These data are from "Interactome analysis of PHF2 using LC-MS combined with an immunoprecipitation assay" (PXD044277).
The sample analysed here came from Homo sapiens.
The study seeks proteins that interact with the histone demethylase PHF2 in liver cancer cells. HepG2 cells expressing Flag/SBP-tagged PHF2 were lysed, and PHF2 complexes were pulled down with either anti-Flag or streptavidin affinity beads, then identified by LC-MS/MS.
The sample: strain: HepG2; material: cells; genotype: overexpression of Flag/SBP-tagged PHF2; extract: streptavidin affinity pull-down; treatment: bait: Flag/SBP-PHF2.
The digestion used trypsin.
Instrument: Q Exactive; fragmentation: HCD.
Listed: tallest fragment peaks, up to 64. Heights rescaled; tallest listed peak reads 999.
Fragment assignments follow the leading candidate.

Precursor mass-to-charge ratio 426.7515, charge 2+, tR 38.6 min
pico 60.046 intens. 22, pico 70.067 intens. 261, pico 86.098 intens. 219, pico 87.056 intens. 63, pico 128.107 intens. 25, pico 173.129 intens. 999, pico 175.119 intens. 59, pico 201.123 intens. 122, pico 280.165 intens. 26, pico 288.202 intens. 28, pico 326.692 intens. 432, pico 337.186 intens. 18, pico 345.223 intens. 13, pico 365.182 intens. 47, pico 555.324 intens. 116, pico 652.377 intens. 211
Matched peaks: 175.119 y1 +R, 288.202 y2 +L, 345.223 y3 +G, 555.324 y5 +D[Dehydrated]L, 652.377 y6 +P, 326.692 y6++, 201.123 b2 +SL, 280.165 b3-H2O, 173.129 a2, 365.182 internal-PD[Dehydrated]LG, 70.067 imm(P), 86.098 imm(L/I)
Candidate: SLPD[Dehydrated]LGLR
Estimated confidence: probable, 85%
Elemental formula: C38H65N11O11
Calculated mass: 851.4865 Da
Protein match: Pyruvate carboxylase, mitochondrial (PC, P11498)
Residues: 356-363
Organism: Homo sapiens